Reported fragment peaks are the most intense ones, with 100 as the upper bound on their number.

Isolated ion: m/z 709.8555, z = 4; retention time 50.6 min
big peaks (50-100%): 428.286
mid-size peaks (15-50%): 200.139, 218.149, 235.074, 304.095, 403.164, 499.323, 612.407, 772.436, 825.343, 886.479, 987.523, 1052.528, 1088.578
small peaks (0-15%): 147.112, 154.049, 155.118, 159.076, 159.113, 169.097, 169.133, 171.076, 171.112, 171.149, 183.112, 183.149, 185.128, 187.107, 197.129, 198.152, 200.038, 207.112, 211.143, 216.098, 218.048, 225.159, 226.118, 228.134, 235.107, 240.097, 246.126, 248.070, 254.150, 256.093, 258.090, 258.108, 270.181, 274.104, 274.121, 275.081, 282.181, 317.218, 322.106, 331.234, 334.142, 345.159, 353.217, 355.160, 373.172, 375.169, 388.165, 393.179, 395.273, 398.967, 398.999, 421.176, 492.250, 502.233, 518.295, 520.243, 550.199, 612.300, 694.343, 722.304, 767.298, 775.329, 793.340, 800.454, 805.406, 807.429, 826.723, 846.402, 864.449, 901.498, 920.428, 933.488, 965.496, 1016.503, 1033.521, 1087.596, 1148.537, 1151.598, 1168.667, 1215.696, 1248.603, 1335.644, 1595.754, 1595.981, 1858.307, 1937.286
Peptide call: NIPVTNQAAIDKYM(ox)IDLDGTENKEK - high
Matched intensity: 8% | Backbone bonds with an ion: 7 of 24 | Source protein: Enolase (ENO, Q27877) | Location: 81-105 | Precursor neutral mass: 2835.393 Da | Residues whose order the peaks leave open: N1-I2, P3-I15, G19-E21, N22-E24
Assigned peaks:
ion	m/z
a2	200.139
y1	147.112
y7	805.406
b2	228.134
y9	1033.521
y8	920.428
y10	1148.537
b18^2+	1016.503
y4	518.295

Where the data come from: The specimen is from Schistosoma mansoni. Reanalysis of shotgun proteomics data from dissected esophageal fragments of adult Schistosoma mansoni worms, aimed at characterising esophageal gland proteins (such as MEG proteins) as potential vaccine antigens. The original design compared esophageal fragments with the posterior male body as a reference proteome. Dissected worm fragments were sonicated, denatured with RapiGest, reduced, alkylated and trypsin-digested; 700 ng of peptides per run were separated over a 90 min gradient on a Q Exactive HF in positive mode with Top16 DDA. Sample details: material: esophageal fragment of adult worm; time: adult, 45 days after mouse infection. Protein cleavage by trypsin. The instrument was Q Exactive HF.